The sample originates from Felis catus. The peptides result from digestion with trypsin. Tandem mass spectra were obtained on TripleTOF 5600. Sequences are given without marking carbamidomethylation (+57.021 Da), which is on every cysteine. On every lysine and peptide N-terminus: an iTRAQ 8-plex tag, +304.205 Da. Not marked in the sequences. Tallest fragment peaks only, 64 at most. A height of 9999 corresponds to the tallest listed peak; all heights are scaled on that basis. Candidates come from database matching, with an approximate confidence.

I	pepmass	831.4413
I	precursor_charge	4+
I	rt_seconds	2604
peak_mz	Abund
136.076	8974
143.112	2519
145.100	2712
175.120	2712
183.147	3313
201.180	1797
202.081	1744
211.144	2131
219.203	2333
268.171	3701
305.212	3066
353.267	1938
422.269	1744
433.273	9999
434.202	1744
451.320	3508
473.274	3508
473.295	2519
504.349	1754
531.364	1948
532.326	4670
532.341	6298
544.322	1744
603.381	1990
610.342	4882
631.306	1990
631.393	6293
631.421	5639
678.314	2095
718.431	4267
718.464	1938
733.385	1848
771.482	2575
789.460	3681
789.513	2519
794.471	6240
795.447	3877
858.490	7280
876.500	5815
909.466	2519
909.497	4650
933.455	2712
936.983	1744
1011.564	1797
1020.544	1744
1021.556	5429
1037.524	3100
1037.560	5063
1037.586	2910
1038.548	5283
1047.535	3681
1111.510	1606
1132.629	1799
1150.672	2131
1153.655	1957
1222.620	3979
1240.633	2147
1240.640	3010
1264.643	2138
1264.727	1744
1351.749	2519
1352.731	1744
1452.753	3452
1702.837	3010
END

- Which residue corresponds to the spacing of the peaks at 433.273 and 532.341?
  Observed 99.068, residue mass 99.068, matched to valine (V).

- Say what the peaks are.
  433.273: b1, 136.076: immonium Y, 858.490: b6-18, 532.341: b2, 794.471: y7, 876.500: b6, 1021.556: b7-18, 1037.560: y9, 610.342: y5, 909.497: y8, 718.431: b4, 1222.620: b9-18, 473.274: y4, 1452.753: y13, 305.212: tag ion, 1240.640: b9, 1702.837: y15, 175.120: y1, 211.144: int. PI, 1132.629: y10-18, 504.349: a2, 202.081: int. NS, 936.983: y17^2

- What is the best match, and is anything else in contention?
  #1 QVVSASYNSPIGLYSTSNIQDALHGQLR	99%

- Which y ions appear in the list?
  y1, y4, y5, y7, y8, y9, y13, y15 and y17.